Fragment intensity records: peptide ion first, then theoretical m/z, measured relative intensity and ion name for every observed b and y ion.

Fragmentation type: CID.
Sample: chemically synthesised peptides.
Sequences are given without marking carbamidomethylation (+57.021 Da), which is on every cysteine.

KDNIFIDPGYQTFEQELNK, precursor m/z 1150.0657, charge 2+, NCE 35
471.256 <300> b4
618.325 <300> b5
631.341 <200> y5
731.409 <1000> b6
760.384 <200> y6
846.436 <7700> b7
907.452 <200> y7
1008.500 <400> y8
1028.505 <100> y17++
1136.558 <200> y9
1163.573 <100> b10
1291.632 <200> b11
1299.622 <100> y10
1356.643 <200> y11
1392.679 <100> b12
1453.696 <10000> y12
1539.748 <200> b13
1568.723 <1500> y13
1668.790 <200> b14
1681.807 <400> y14
1828.875 <400> y15
1925.892 <100> b16

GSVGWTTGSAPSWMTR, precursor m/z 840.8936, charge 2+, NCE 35
276.167 <200> y2
407.207 <700> y3
487.230 <700> b5
496.735 <100> y9++
588.278 <400> b6
593.286 <400> y4
597.782 <200> y11++
680.318 <300> y5
689.325 <500> b7
690.822 <700> y12++
719.333 <900> y13++
746.347 <300> b8
768.867 <1300> y14++
777.371 <10000> y6
812.383 <300> y15++
833.379 <900> b9
848.408 <3101> y7
904.416 <1700> b10
935.440 <1700> y8
992.462 <3401> y9
1001.469 <100> b11
1088.501 <300> b12
1093.510 <3101> y10
1194.557 <3899> y11
1274.580 <600> b13
1380.636 <300> y12
1405.620 <300> b14
1437.658 <300> y13
1506.668 <200> b15

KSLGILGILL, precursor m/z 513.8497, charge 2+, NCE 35
216.134 <930> b2
245.186 <3721> y2
329.218 <698> b3
358.270 <233> y3
386.240 <465> b4
391.760 <930> b8++
415.292 <1395> y4
448.302 <8604> b9++
499.324 <5347> b5
528.376 <3022> y5
612.408 <3257> b6
641.460 <233> y6
669.429 <698> b7
698.481 <465> y7
782.513 <10000> b8
811.565 <1395> y8
895.598 <6978> b9

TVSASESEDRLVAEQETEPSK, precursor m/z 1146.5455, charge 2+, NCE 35
331.198 <1801> y3
460.240 <400> y4
559.272 <200> y10++
561.288 <1600> y5
637.815 <100> b12++
673.333 <200> b13++
690.330 <1100> y6
693.865 <500> y12++
751.378 <300> y13++
791.342 <200> b8
801.884 <400> b15++
815.900 <100> y14++
818.389 <1899> y7
859.416 <1200> y15++
866.405 <100> b16++
906.369 <900> b9
923.937 <300> y16++
947.432 <1600> y8
967.453 <600> y17++
981.450 <200> b18++
1002.971 <400> y18++
1018.469 <6001> y9
1046.487 <2900> y19++
1062.470 <1500> b10
1073.493 <200> b20++
1096.022 <200> y20++
1117.537 <1200> y10
1175.554 <1000> b11
1230.621 <900> y11
1274.622 <7700> b12
1345.659 <3701> b13
1386.722 <5298> y12
1474.702 <5400> b14
1501.749 <1400> y13
1602.761 <1700> b15
1630.792 <300> y14
1717.824 <700> y15
1731.803 <3201> b16
1832.851 <1300> b17
1846.866 <200> y16
1933.899 <800> y17
1961.893 <10000> b18

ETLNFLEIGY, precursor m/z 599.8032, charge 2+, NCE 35
182.081 <1702> y1
239.103 <5104> y2
344.182 <426> b3
352.187 <5956> y3
458.225 <1489> b4
481.229 <10000> y4
605.293 <426> b5
718.377 <8295> b6
741.382 <426> y6
847.420 <2765> b7
855.425 <426> y7
960.504 <5530> b8
1017.525 <4254> b9

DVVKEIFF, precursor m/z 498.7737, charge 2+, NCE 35
166.086 <3401> y1
215.103 <3301> b2
313.155 <3799> y2
314.171 <1700> b3
391.726 <400> y6++
416.234 <800> b7++
426.239 <300> y3
441.260 <200> y7++
442.266 <200> b4
555.281 <300> y4
571.309 <200> b5
683.376 <2600> y5
684.393 <5498> b6
782.445 <9302> y6
831.461 <10000> b7